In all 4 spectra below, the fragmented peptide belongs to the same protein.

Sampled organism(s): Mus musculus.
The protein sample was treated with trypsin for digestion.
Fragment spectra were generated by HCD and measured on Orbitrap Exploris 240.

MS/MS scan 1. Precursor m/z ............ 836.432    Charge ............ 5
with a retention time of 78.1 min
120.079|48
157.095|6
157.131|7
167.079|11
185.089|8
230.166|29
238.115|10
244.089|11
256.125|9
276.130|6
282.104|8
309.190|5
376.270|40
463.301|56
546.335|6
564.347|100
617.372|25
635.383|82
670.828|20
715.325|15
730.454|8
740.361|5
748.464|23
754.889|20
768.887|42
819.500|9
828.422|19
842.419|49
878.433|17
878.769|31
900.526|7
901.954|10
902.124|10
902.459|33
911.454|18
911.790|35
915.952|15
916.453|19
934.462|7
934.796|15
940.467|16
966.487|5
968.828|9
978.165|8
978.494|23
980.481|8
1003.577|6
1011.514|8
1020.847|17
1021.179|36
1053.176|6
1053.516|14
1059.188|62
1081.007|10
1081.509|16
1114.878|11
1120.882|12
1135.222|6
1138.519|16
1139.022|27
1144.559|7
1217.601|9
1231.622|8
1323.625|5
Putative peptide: NERVSEGPRPFAPVFFQSDDK(tmt)VSLQDPSALATSK(tmt)
Certainty: almost certain
Runners-up: n/a
Peak annotations: {"Imm-F": 120.079, "internal PS-CO": 157.095, "internal PS-H2O": 167.079, "internal PS": 185.089, "intact tag": 230.166, "internal PSA-H2O": 238.115, "b2": 244.089, "internal PSA": 256.125, "internal FQ": 276.130, "y4-H2O^2+": 309.190, "y1": 376.270, "y2": 463.301, "y3-H2O": 546.335, "y3": 564.347, "y4-H2O": 617.372, "y4": 635.383, "b12^2+": 670.828, "b6": 715.325, "y5-H2O": 730.454, "y5": 748.464, "b14^2+": 768.887, "y6": 819.500, "b15^2+": 842.419, "b21^3+": 878.433, "b21^3+ isotope": 878.769, "b22^3+": 911.454, "b22^3+ isotope": 911.790, "b16^2+": 915.952, "b16^2+ isotope": 916.453, "b23^3+": 940.467, "b24^3+": 978.165, "b24^3+ isotope": 978.494, "y8": 1003.577, "b25^3+": 1020.847, "b25^3+ isotope": 1021.179, "b26^3+": 1059.188, "b19^2+": 1081.007, "b19^2+ isotope": 1081.509, "b20^2+": 1138.519, "b20^2+ isotope": 1139.022, "b12-NH3": 1323.625}

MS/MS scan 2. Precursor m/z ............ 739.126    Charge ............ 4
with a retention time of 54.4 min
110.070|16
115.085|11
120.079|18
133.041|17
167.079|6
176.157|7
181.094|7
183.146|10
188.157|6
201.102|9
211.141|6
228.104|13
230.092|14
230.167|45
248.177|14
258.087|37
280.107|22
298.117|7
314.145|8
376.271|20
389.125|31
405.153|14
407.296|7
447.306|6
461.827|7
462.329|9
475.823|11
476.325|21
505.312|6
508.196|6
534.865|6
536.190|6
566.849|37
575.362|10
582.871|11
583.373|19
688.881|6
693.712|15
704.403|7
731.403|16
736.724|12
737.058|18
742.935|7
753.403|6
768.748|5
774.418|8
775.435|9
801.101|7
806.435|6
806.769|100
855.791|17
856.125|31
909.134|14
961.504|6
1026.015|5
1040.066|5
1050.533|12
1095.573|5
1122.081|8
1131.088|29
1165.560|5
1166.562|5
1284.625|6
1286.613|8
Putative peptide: MPC(cam)FPIESK(tmt)EEEDK(tmt)AEQAK(tmt)
Certainty: almost certain
Runners-up: n/a
Peak annotations: {"Imm-F": 120.079, "Imm-C(cam)": 133.041, "a2": 201.102, "intact tag": 230.167, "y1": 376.271, "b3": 389.125, "internal PC(cam)F": 405.153, "y2": 447.306, "a4": 508.196, "b4": 536.190, "y6^2+": 566.849, "y3": 575.362, "y8^2+": 688.881, "y12^3+": 693.712, "y4": 704.403, "y13^3+": 736.724, "y13^3+ isotope": 737.058, "y9^2+": 753.403, "y14^3+": 774.418, "y5": 775.435, "y15^3+": 806.769, "y16^3+": 855.791, "y16^3+ isotope": 856.125, "y17^3+": 909.134, "y12^2+": 1040.066, "y13-H2O^2+": 1095.573}

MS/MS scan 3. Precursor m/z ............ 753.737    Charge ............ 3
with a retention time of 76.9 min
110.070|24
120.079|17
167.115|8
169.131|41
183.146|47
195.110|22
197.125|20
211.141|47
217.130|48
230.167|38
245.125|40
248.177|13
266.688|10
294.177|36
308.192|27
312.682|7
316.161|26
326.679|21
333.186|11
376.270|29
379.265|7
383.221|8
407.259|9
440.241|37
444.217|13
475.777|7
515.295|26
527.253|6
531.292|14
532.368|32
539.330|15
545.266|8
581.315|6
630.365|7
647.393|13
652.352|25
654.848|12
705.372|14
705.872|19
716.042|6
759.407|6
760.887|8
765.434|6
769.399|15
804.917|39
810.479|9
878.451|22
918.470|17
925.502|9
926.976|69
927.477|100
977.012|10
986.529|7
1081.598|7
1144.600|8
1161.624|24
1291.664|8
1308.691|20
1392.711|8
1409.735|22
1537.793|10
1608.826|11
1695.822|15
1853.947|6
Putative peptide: LPPVPFAQTFGTNLEDRK(tmt)
Certainty: almost certain
Runners-up: n/a
Peak annotations: {"Imm-F": 120.079, "internal PP-CO": 167.115, "internal PV-CO": 169.131, "a2": 183.146, "internal PP": 195.110, "internal PV": 197.125, "b2": 211.141, "internal PF-CO": 217.130, "intact tag": 230.167, "internal PF": 245.125, "y2^2+": 266.688, "internal PPV": 294.177, "b3": 308.192, "internal PFA": 316.161, "y1": 376.270, "a4": 379.265, "b4": 407.259, "internal PFAQ": 444.217, "y2": 532.368, "internal PFAQT": 545.266, "y8^2+": 581.315, "y3-NH3": 630.365, "y3": 647.393, "y9^2+": 654.848, "y10^2+": 705.372, "y10^2+ isotope": 705.872, "y17^3+": 716.042, "y4-NH3": 759.407, "y11-NH3^2+": 760.887, "y11^2+": 769.399, "y12^2+": 804.917, "y13^2+": 878.451, "y14-NH3^2+": 918.470, "y14^2+": 926.976, "y14^2+ isotope": 927.477, "y6-NH3": 986.529, "y8-NH3": 1144.600, "y8": 1161.624, "y9-NH3": 1291.664, "y9": 1308.691, "y10-NH3": 1392.711, "y10": 1409.735, "y11": 1537.793, "y12": 1608.826}

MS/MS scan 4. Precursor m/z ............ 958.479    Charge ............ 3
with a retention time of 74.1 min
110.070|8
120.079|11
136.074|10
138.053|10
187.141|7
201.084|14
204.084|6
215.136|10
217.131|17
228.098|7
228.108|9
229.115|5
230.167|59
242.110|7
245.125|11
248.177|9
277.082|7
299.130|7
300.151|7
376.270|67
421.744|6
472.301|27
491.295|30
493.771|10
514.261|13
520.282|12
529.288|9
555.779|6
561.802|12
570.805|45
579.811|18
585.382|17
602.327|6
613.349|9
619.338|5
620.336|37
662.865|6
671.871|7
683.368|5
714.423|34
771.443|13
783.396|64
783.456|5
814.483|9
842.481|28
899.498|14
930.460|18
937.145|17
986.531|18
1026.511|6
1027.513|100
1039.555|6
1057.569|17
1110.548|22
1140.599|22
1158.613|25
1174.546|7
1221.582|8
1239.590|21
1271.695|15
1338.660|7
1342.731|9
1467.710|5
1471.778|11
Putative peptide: NK(tmt)LEGAGSATIAEVEM(ox)PFYEDK(tmt)
Certainty: almost certain
Runners-up: n/a
Peak annotations: {"Imm-F": 120.079, "Imm-Y": 136.074, "internal TI-CO": 187.141, "internal AE": 201.084, "internal TI": 215.136, "internal PF-CO": 217.131, "internal EV": 229.115, "intact tag": 230.167, "internal PF": 245.125, "internal EM(ox)": 277.082, "internal LEG": 300.151, "y1": 376.270, "b6^2+": 421.744, "b2": 472.301, "y2": 491.295, "b8^2+": 493.771, "y6^2+": 514.261, "b9-H2O^2+": 520.282, "b9^2+": 529.288, "b10-H2O^2+": 570.805, "b10^2+": 579.811, "b3": 585.382, "y3-H2O": 602.327, "y3": 620.336, "b12-H2O^2+": 662.865, "b12^2+": 671.871, "b4": 714.423, "b5": 771.443, "y4": 783.396, "a6": 814.483, "b6": 842.481, "b7": 899.498, "y5": 930.460, "precursor-CH4SO^3+": 937.145, "b8": 986.531, "y6": 1027.513, "b9-H2O": 1039.555, "b9": 1057.569, "y7-CH4SO": 1110.548, "b10-H2O": 1140.599, "b10": 1158.613, "y7": 1174.546, "y8-CH4SO": 1239.590, "b11": 1271.695, "y9-CH4SO": 1338.660, "b12": 1342.731, "b13": 1471.778}

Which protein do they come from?
Microtubule-associated protein 2 (Map2, P20357).